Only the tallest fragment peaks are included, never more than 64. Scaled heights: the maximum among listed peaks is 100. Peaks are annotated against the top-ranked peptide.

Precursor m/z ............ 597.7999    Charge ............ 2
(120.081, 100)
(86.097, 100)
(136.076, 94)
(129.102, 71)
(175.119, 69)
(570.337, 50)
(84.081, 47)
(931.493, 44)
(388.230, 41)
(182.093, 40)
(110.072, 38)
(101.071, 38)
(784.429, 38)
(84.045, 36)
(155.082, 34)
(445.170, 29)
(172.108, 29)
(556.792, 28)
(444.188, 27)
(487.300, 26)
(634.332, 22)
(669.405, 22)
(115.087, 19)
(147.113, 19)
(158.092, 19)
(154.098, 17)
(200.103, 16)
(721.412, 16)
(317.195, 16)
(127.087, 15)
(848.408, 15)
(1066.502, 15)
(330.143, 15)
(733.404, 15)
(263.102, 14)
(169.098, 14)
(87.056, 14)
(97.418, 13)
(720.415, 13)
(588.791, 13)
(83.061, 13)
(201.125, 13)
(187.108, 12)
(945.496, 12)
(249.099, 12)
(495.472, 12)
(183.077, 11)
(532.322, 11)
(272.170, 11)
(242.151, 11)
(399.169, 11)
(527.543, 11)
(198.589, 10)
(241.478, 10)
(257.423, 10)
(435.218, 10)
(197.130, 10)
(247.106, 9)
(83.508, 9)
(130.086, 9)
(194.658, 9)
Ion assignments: 120.081 -> imm F, 175.119 -> y(1), 570.337 -> y(6)-CH4SO, 931.493 -> y(9)-CH4SO, 388.230 -> y(4), 182.093 -> b(2)-H2O, 101.071 -> a(1), 784.429 -> y(8)-CH4SO, 84.045 -> imm Q-NH3, 445.170 -> b(4)-NH3, 172.108 -> a(2), 444.188 -> b(4)-H2O, 487.300 -> y(5), 634.332 -> y(6), 669.405 -> y(7)-CH4SO, 158.092 -> y(1)-NH3, 200.103 -> b(2), 317.195 -> y(3), 330.143 -> b(3)-NH3, 733.404 -> y(7), 588.791 -> precursor-H2O++, 183.077 -> b(2)-NH3, 242.151 -> int(VAA)
Candidates:
* QAFDVM(+15.99)VAAAR, confident, 99%
PTMs: oxidation on M6
Monoisotopic mass: 1193.5863 Da
Mass error: -0.9 ppm
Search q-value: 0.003
Order not fixed by the main ion series: Q1-A2, F3-D4

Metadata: The proteins had been digested by trypsin. Precursors were fragmented using HCD; instrument: Q Exactive.